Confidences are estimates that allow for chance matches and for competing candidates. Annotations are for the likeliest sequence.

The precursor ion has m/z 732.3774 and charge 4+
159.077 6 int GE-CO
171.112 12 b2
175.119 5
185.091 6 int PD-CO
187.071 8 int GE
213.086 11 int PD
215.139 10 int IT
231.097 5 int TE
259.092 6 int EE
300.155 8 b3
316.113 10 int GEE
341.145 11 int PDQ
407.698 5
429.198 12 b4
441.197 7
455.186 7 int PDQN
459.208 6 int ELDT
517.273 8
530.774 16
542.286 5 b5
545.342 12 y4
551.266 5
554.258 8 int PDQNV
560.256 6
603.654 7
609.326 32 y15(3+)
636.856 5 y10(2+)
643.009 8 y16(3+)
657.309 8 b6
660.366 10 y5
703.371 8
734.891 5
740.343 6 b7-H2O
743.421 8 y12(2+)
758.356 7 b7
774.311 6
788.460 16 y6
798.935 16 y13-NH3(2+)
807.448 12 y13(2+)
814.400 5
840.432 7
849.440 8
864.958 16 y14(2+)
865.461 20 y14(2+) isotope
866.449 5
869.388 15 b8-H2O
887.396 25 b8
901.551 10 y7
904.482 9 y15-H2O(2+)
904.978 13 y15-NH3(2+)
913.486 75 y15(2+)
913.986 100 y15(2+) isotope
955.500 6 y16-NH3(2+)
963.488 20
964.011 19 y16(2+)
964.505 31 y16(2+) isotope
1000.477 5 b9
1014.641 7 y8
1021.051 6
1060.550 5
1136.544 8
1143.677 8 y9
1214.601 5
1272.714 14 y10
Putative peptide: LGEELDTEITPDQNVEELIKDRLEK
P(correct): 99%
Share of listed intensity explained: 81% | Cleavages seen: 19 of 24 | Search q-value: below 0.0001 | Protein's organism: Ruegeria pomeroyi | Precursor neutral mass: 2925.480 Da | Stretches of unproven order: L1-G2, N14-V15, R22-K25
Probably co-isolated: SNFLLHYNFPPYSVGEVGR/3 at m/z 732.70, with y1 175.119, y5 517.273, y7 703.371, y9 963.488, b9 1136.544

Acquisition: Species in the dataset: Alteromonas macleodii and Ruegeria pomeroyi DSS-3. Sample conditions: strain: DSS-3; material: cells; medium: acetate. The digest was prepared with trypsin. These spectra were measured on Orbitrap Fusion.